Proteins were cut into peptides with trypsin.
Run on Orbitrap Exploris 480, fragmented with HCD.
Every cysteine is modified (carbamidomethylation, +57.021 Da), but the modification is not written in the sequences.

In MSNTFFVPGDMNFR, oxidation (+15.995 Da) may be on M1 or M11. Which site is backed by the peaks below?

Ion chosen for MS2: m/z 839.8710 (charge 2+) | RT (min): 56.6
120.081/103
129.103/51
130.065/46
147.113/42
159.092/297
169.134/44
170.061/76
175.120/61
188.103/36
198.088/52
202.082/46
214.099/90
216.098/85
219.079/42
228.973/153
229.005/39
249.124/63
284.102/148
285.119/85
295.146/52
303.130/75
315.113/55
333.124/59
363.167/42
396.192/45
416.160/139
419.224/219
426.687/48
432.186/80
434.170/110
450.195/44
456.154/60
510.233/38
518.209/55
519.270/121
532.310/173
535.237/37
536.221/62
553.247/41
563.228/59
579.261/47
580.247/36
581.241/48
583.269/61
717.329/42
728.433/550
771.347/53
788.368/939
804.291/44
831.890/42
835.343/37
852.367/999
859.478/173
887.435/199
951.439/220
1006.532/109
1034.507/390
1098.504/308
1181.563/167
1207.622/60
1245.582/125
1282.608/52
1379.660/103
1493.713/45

The peptide is MSNTFFVPGDM[+15.9949]NFR; the site is M11. Compatible with y_7 at 852.367, y_8 at 951.439 and y_9 at 1098.504: M11. Not compatible: M1.

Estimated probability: 99%
Ions assigned: 175.120 [y_1], 583.269 [y_4], 852.367 [y_7], 426.687 [y_7^2+], 951.439 [y_8], 1098.504 [y_9], 1245.582 [y_10], 219.079 [b_2], 333.124 [b_3], 434.170 [b_4], 581.241 [b_5], 519.270 [y_4-CH4SO], 788.368 [y_7-CH4SO], 835.343 [y_7-NH3], 887.435 [y_8-CH4SO], 1034.507 [y_9-CH4SO], 315.113 [b_3-H2O], 416.160 [b_4-H2O], 563.228 [b_5-H2O], 553.247 [a_5], 285.119 [int. SNT-H2O], 303.130 [int. SNT], 363.167 [int. NTF], 396.192 [int. TFF], 510.233 [int. NTFF], 120.081 [Imm-F]
Likely co-fragmented peptide: WNGDSNFMPVIGNTK [z=2] - 147.113 [y_1], 419.224 [y_4], 532.310 [y_5], 728.433 [y_7], 859.478 [y_8], 1207.622 [y_11], 1379.660 [y_13], 1493.713 [y_14]